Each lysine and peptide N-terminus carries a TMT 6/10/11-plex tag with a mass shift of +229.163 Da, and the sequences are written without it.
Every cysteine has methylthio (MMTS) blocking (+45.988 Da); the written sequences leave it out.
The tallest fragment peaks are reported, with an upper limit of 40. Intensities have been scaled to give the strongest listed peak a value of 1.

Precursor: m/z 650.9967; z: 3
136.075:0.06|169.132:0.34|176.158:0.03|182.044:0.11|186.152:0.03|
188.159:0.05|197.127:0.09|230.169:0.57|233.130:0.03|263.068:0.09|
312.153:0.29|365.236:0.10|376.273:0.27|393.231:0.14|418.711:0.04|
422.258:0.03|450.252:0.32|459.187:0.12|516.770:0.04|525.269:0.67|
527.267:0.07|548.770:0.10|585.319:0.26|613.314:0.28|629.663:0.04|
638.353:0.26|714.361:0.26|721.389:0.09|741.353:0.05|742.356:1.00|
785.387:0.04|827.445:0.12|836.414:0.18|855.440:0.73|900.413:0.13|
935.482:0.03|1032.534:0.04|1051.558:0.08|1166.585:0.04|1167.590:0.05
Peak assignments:
y1+ +K: 376.273
y2+ +C: 525.269
y3+ +L: 638.353
y4+ +M(+15.99): 785.387
y5+ +D: 900.413
y7++ +PV: 548.770
b1+ +Y: 393.231
b2+ +G: 450.252
b3+ +Y: 613.314
b4+ +E: 742.356
b5+ +I: 855.440
b7+ +PV: 1051.558
b8+ +D: 1166.585
y4-CH4SO+: 721.389
y5-CH4SO+: 836.414
y6-CH4SO+: 935.482
y7-CH4SO+: 1032.534
y7-CH4SO++: 516.770
a1+: 365.236
a2+: 422.258
a3+: 585.319
a4+: 714.361
a5+: 827.445
prec-CH4SO+++: 629.663
internal-PV-CO: 169.132
internal-PV: 197.127
internal-DM(+15.99): 263.068
internal-PVD: 312.153
internal-PVDM(+15.99): 459.187
imm(Y): 136.075
intact tag: 230.169
b8+ isotope: 1167.590
Leading candidate: YGYEIPVDM(+15.99)LCK
Confidence: confident, 99%
PTMs: oxidation on M9
Formula: C82[13C]8H141N15[15N]2O24S3
Monoisotopic mass: 1949.9707 Da
Mass error: -1.2 ppm
Explained intensity: 94%
Measured neutral mass: 1949.968 Da

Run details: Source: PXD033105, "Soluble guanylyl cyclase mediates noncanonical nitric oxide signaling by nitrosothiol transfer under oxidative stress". Organisms in this study: Mus musculus and Rattus norvegicus. Digestion was done with trypsin. The mass spectrometer was Q Exactive HF.